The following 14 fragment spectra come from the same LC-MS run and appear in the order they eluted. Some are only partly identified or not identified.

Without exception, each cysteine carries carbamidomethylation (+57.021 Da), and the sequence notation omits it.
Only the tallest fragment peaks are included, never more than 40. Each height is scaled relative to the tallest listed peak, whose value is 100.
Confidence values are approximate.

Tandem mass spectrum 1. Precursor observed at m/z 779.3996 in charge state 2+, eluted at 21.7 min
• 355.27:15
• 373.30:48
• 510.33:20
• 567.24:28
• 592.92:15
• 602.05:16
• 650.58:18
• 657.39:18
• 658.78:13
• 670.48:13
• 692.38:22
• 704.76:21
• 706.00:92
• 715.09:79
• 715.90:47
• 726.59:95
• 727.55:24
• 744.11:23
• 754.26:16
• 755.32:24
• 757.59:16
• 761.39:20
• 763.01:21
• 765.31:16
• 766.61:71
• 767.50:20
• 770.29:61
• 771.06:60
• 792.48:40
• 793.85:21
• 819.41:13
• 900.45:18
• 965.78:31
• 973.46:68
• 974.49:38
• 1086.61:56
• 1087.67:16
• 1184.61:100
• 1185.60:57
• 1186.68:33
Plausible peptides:
- KENVIGMQFHPEK at M+1	0.99
Fragment ions:
  355.27 b3-NH3 or y3-H2O
  373.30 y3
  510.33 y4
  567.24 b5-NH3
  592.92 b10++
  650.58 y11++
  657.39 y5
  706.00 b12++ or y12-H2O++
  715.09 y12++
  755.32 b7-NH3
  770.29 prec-H2O++
  900.45 b8
  973.46 y8
  974.49 y8 iso1
  1086.61 y9
  1087.67 y9 iso1
  1184.61 b10
  1185.60 y10
  1186.68 y10 iso1

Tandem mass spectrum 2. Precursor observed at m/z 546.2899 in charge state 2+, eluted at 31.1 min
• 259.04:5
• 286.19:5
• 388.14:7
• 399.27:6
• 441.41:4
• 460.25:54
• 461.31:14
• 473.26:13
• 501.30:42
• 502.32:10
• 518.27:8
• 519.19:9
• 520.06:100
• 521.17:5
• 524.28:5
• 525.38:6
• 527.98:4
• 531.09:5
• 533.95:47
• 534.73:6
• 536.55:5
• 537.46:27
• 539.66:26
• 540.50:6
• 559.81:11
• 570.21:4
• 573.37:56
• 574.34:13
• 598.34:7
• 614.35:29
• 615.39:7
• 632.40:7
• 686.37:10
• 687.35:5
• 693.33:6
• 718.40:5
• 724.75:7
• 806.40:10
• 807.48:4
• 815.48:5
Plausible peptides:
- EFEILN(deam)GLR	0.95
Fragment ions:
  259.04 b2-H2O
  388.14 b3-H2O
  460.25 y4
  461.31 y4 iso1
  501.30 b4-H2O
  502.32 b4-H2O iso1
  519.19 b4
  537.46 prec-H2O++
  573.37 y5
  574.34 y5 iso1
  614.35 b5-H2O
  615.39 b5-H2O iso1
  632.40 b5
  686.37 y6
  687.35 y6 iso1
  815.48 y7

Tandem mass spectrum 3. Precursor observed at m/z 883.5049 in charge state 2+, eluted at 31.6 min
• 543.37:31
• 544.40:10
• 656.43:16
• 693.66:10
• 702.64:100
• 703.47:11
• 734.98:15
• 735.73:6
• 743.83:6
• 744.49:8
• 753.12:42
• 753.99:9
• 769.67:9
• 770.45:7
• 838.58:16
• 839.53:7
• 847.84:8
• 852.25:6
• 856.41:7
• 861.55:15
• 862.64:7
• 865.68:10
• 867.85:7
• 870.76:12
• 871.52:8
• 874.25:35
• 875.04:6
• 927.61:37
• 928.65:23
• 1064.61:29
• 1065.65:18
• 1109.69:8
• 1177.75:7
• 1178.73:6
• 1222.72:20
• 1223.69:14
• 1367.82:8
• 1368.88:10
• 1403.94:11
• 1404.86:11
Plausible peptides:
- FITPELHGTILPGITR at M+1	0.99
Fragment ions:
  543.37 y5
  544.40 y5 iso1
  656.43 y6
  693.66 y13-H2O++
  702.64 y13++
  753.12 y14++
  769.67 y7
  838.58 b7
  839.53 b7 iso1
  870.76 y8
  874.25 prec-H2O++
  927.61 y9
  928.65 y9 iso1
  1064.61 y10
  1065.65 y10 iso1
  1109.69 b10
  1177.75 y11
  1222.72 b11
  1223.69 b11 iso1
  1403.94 y13
  1404.86 y13 iso1

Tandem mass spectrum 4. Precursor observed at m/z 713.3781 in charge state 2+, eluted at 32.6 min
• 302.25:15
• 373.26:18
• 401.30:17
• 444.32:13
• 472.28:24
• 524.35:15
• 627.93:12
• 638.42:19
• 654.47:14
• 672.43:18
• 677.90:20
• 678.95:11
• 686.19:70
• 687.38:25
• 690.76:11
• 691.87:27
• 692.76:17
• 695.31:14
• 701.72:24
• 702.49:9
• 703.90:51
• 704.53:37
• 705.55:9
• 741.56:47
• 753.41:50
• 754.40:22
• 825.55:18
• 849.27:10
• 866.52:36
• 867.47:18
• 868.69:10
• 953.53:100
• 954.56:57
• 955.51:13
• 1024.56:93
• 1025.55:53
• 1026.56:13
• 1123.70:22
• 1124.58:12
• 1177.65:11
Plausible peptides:
- LGMVASLDNYLTK at M+1	0.99
Fragment ions:
  302.25 b3
  373.26 a4
  401.30 b4
  444.32 a5
  472.28 b5
  524.35 y4
  627.93 y11++
  638.42 y5
  654.47 b7-H2O
  672.43 b7
  703.90 prec-H2O++
  753.41 y6
  754.40 y6 iso1
  866.52 y7
  867.47 y7 iso1
  953.53 y8
  954.56 y8 iso1
  1024.56 y9
  1025.55 y9 iso1
  1123.70 y10
  1124.58 y10 iso1
  1177.65 b11

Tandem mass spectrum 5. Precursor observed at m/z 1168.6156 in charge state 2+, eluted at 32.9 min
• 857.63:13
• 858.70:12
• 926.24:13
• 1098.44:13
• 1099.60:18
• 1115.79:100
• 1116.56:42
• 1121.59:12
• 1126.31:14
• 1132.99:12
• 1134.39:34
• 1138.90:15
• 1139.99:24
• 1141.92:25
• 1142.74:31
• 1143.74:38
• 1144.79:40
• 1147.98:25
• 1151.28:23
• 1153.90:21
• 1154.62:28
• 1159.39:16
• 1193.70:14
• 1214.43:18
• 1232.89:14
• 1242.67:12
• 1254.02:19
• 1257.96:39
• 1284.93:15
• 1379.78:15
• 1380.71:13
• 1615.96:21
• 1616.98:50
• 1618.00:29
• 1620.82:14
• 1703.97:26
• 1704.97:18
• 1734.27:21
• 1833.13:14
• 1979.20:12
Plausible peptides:
- KFVQESPYN(deam)VGLDAAILMNPK at M+1	0.30
- KFVQESPYNVGLDAAILMNPK at M+2	0.20
- KFVQESPYNVGLDAAILMN(deam)PK at M+1	0.05
Deamidation and a 13C precursor both add about 1 Da.
Fragment ions (best match):
  857.63 y8
  1142.74 y11
  1159.39 prec-H2O++
  1193.70 b10
  1616.98 y15
  1618.00 y15 iso1
  1620.82 b15
  1703.97 y16
  1704.97 y16 iso1
  1833.13 y17

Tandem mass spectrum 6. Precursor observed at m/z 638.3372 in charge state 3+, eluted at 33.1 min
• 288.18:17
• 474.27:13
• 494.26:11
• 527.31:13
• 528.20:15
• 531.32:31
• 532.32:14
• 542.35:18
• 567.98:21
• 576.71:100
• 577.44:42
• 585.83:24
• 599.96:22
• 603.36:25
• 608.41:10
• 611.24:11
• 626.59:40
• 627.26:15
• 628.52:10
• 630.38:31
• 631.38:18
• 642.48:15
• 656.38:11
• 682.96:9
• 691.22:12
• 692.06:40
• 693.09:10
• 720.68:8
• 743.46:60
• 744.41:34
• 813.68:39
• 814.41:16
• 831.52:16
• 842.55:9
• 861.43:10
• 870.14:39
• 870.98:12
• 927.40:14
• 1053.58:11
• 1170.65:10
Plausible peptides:
- QIAEN(deam)AGLEGSVIVNELR	0.55
- Q(deam)IAENAGLEGSVIVNELR	0.35
The doubt is over which residue is modified.
Fragment ions (best match):
  288.18 y2
  494.26 y9++
  527.31 b11-H2O++
  531.32 y4
  532.32 y4 iso1
  576.71 b12-H2O++
  585.83 b12++
  611.24 b6-NH3
  630.38 y5
  642.48 b13++
  682.96 b14-H2O++
  692.06 b14++
  743.46 y6
  744.41 y6 iso1
  813.68 b16++
  842.55 y7
  870.14 b17++
  927.40 b9
  1170.65 b12

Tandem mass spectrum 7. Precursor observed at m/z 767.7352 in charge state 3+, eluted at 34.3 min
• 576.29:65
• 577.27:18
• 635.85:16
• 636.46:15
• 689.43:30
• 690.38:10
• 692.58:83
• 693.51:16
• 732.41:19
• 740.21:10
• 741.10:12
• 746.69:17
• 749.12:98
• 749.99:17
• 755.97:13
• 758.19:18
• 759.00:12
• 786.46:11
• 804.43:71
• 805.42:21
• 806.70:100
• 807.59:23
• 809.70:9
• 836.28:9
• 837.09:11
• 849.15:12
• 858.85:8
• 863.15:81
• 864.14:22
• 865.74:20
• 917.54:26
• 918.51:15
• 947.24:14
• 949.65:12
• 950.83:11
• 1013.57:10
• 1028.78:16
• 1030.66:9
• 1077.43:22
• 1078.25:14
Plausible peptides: unassigned

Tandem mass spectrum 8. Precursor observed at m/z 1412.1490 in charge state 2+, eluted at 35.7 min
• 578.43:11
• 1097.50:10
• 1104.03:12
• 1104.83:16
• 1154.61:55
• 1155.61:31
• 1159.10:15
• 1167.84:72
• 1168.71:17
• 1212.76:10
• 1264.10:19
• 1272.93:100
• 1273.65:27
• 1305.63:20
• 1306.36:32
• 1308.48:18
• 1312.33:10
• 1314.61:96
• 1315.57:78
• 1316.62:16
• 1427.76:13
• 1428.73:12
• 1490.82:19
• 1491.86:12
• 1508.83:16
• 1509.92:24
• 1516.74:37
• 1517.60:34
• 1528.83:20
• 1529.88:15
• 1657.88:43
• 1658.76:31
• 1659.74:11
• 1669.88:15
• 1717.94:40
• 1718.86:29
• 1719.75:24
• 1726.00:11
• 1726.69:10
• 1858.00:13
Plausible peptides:
- FMPLPYTDTVETICPYCGVGCTLK at M+1	0.90
Fragment ions:
  578.43 y5
  1154.61 y10
  1155.61 y10 iso1
  1167.84 y20++
  1272.93 y22++
  1314.61 y11
  1315.57 y11 iso1
  1427.76 y12
  1428.73 y12 iso1
  1490.82 b13-H2O
  1491.86 b13-H2O iso1
  1508.83 b13
  1528.83 y13
  1529.88 y13 iso1
  1657.88 y14
  1658.76 y14 iso1
  1858.00 y16

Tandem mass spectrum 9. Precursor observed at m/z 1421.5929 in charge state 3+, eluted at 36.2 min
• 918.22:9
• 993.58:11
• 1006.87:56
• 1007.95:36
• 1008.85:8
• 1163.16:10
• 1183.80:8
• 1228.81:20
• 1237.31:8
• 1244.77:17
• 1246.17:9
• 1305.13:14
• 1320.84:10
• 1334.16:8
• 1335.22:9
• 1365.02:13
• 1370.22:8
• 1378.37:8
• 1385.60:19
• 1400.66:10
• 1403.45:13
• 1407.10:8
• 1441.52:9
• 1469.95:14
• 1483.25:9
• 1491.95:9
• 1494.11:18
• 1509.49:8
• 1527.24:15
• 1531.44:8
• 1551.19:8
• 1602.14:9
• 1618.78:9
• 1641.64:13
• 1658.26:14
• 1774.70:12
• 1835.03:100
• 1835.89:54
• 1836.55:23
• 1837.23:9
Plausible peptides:
- ESQETQDYNDSPVEDAEFEDVTDEN(deam)VEVGEEVDEDKK	0.30
- ESQETQDYNDSPVEDAEFEDVTDENVEVGEEVDEDKK at M+1	0.05
Deamidation and a 13C precursor both add about 1 Da.
Fragment ions (best match):
  1385.60 y24++
  1494.11 b26++
  1527.24 y27++
  1641.64 y29++

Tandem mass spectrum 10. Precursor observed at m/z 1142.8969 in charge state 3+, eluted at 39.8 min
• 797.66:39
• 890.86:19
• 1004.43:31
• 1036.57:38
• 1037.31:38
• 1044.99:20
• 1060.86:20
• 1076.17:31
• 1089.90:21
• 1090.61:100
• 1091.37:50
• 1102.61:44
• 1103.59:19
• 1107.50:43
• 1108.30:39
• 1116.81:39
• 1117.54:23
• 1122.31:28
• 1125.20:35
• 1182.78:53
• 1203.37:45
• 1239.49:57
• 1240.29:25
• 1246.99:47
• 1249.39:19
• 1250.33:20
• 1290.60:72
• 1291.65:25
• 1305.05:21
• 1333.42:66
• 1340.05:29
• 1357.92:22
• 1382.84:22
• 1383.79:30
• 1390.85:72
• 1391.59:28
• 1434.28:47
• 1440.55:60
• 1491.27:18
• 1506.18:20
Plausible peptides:
- TVTNMVN(deam)GMLDELNISVPVALHLDHGSYEGAK at M+1	0.50
- TVTNMVNGMLDELN(deam)ISVPVALHLDHGSYEGAK at M+1	0.40
Fragment ions (best match):
  890.86 y17++
  1004.43 y19++ or y28+++
  1060.86 y20++
  1076.17 y30+++ or y10
  1107.50 b21++
  1125.20 y21++
  1182.78 y22++
  1239.49 y23++
  1305.05 y24++
  1333.42 y25++
  1390.85 y26++
  1391.59 a13
  1440.55 y27++
  1506.18 y28++

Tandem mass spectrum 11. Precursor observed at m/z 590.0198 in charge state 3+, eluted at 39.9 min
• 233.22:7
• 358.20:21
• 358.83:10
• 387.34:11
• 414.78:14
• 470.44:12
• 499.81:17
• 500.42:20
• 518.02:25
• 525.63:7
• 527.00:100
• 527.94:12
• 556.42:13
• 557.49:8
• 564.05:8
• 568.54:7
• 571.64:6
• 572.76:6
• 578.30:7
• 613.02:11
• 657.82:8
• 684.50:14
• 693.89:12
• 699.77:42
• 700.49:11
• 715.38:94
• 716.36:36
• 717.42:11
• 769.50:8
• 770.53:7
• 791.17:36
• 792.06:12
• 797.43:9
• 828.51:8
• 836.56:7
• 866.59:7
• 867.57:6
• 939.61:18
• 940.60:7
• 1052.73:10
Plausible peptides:
- SVTLAAILGILPSDAAVR at M+1	0.90
Fragment ions:
  358.20 y7++
  414.78 y8++
  470.44 b10++
  499.81 y10++
  518.02 b11-H2O++
  527.00 b11++
  556.42 y11++
  613.02 y12++
  715.38 y7
  716.36 y7 iso1
  769.50 b8
  791.17 y16++
  797.43 b17++
  828.51 y8
  939.61 b10
  940.60 b10 iso1
  1052.73 b11

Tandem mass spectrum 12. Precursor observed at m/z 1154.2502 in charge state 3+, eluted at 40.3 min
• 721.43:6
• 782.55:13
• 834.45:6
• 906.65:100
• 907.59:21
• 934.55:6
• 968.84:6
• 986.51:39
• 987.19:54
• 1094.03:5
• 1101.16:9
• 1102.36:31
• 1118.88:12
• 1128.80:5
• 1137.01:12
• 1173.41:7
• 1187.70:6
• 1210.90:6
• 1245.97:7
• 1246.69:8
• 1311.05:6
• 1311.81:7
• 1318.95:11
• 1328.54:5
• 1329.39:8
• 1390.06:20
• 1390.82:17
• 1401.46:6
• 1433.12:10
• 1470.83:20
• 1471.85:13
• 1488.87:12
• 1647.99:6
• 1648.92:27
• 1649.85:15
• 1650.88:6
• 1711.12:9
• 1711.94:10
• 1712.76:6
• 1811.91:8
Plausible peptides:
- VIIQDLSAEAFSTICPPSLENIQVITNESDR at M+1	0.90
Fragment ions:
  721.43 y6
  834.45 y7
  906.65 y16++
  986.51 y17++
  1094.03 y19++
  1137.01 y20++
  1187.70 b11
  1210.90 y21++
  1245.97 y22++
  1311.05 y23++
  1390.06 y25++
  1470.83 b14-H2O
  1488.87 b14
  1648.92 b15
  1649.85 b15 iso1
  1811.91 y16

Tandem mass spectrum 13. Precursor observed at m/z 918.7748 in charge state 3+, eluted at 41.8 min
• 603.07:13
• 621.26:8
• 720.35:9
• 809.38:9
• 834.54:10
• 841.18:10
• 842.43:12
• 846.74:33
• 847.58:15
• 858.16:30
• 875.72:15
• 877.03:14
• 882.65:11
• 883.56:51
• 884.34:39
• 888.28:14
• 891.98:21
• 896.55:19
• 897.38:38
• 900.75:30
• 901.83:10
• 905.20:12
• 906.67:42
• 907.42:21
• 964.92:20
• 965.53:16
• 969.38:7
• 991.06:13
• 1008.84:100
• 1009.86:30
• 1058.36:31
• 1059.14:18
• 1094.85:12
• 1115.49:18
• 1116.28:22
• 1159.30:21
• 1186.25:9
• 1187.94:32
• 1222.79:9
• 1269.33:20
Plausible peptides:
- ESYGSDVSTLFNVLSGYSHYTLWK at M+1	0.90
Fragment ions:
  621.26 b6-H2O or y10++
  720.35 b7-H2O
  846.74 y22+++
  858.16 y14++
  875.72 y23+++
  964.92 y16++
  1008.84 y17++
  1058.36 y18++
  1115.49 y19++
  1159.30 y20++
  1187.94 y21++
  1269.33 y22++

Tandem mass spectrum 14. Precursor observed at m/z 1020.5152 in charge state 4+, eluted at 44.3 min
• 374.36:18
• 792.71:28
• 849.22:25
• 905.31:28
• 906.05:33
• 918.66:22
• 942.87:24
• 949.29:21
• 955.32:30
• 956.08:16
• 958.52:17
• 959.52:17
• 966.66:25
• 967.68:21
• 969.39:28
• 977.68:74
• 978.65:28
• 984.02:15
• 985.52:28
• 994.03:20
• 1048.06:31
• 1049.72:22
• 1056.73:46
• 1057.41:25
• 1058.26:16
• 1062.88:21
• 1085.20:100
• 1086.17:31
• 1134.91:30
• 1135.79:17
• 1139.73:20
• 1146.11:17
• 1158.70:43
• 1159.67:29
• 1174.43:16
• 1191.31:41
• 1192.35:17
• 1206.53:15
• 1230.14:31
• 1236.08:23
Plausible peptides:
- EITPEQFLSINPDVIIVGGTGQADAYDALMSDASLANLK at M+2	0.75
- EITPEQFLSIN(deam)PDVIIVGGTGQADAYDALMSDASLANLK at M+1	0.10
Deamidation and a 13C precursor both add about 1 Da.
Fragment ions (best match):
  374.36 y3
  918.66 y9
  949.29 y18++
  955.32 b17++
  958.52 b8
  977.68 y19++
  1049.72 y10
  1056.73 y21++
  1062.88 b20++
  1085.20 y22++
  1134.91 y23++
  1158.70 b10
  1159.67 b10 iso1
  1191.31 y24++

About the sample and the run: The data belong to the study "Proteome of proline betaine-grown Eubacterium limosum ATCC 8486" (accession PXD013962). Sample origin: Eubacterium limosum. The study asks which enzymes let the human gut acetogen Eubacterium limosum demethylate proline betaine to N-methyl proline. Cells grown on defined medium with proline betaine were profiled by proteomics, and the proteomes were compared with lactate-grown cells to find the proline betaine:tetrahydrofolate methyltransferase system. Anaerobic cultures harvested at OD600 0.45; cryogrinding, RIPA and urea/thiourea lysis, TCA precipitation, trypsin digestion; 2D LC (high-pH C18, 8 fractions, then low-pH C18) on Orbitrap Fusion with CID/ETD ion-trap MS2. Recorded for this sample: strain: ATCC 8486; material: cells; medium: defined medium with 50 mM proline betaine; treatment: growth substrate proline betaine. Peptides were generated by digestion with trypsin. Acquired on Orbitrap Fusion. Expect fragment mass errors of up to 0.5 m/z.